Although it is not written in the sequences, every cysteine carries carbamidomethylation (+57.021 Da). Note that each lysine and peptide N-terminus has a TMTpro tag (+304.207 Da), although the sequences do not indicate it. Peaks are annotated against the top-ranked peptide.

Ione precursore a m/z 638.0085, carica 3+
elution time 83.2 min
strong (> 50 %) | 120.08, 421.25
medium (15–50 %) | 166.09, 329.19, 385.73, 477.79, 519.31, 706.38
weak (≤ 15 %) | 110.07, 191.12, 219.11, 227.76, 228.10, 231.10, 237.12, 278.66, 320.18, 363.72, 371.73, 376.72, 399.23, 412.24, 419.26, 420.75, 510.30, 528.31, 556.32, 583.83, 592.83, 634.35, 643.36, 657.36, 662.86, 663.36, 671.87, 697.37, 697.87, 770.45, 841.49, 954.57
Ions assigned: 166.09 y1 +F; 237.12 y2 +A; 419.26 b1 +N; 556.32 b2 +H; 278.66 b2^2+; 657.36 b3 +T; 329.19 b3^2+; 770.45 b4 +L; 385.73 b4^2+; 841.49 b5 +A; 421.25 b5^2+; 954.57 b6 +L; 477.79 b6^2+; 528.31 b7^2+ +T; 592.83 b8^2+ +E; 643.36 b9^2+ +T; 671.87 b10^2+ +G; 219.11 y2-H2O; 320.18 b3-H2O^2+; 376.72 b4-H2O^2+; 412.24 b5-H2O^2+; 519.31 b7-H2O^2+; 583.83 b8-H2O^2+; 634.35 b9-H2O^2+; 662.86 b10-H2O^2+; 706.38 b11-H2O^2+; 231.10 internal TE; 110.07 imm. H; 120.08 imm. F; 663.36 b10-H2O^2+ 13C
First choice: NHTLALTETGSVFAF [very high, 99%]
Modified residues: only the fixed ones; Calculated mass: 1911.0063 Da; Mass error: -1.4 ppm; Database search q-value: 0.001; From protein: Protein RCC2 (RCC2, Q9P258); Residues: 212-226; Taxon: Homo sapiens; Residues the ladder does not order: S11-F13

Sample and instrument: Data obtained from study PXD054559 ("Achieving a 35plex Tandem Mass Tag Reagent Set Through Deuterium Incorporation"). Taxon: Homo sapiens. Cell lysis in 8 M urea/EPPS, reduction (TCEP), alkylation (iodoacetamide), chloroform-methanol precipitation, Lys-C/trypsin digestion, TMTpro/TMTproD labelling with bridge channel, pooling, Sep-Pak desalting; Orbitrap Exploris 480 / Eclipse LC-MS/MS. Sample details: material: cells. enzyme=trypsin. Fragmented by HCD.